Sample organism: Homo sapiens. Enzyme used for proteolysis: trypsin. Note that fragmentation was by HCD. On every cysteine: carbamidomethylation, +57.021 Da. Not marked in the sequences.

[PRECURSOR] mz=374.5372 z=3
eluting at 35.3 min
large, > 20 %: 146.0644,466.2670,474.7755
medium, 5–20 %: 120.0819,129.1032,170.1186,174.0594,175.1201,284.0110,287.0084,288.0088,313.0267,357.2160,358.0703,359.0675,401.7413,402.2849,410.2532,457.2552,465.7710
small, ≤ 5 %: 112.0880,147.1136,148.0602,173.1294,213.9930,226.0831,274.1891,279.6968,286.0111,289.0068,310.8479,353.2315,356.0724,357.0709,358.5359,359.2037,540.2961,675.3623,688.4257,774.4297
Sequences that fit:
1. (ac)-MENFRKVR (0.99)
Modifications: acetylation on the N-terminus; Formula: C48H80N16O13S; Error: +7.7 ppm; Matched intensity: 66%; Cleavages seen: 7 of 7; Protein: Ribonuclease P protein subunit p25 (RPP25, Q9BUL9); Residues: 1-8; Organism: Homo sapiens; Measured neutral mass: 1120.590 Da; Order not fixed by the main ion series: none
Fragment ions: 112.0880 (imm. R-NH3); 120.0819 (imm. F); 146.0644 (a1); 174.0594 (b1); 175.1201 (y1); 274.1891 (y2); 279.6968 (y4(2+)); 353.2315 (y5(2+)); 401.7413 (y6-NH3(2+)); 402.2849 (y3); 410.2532 (y6(2+)); 465.7710 (y7-H2O(2+)); 466.2670 (y7-NH3(2+)); 474.7755 (y7(2+)); 688.4257 (y5-NH3)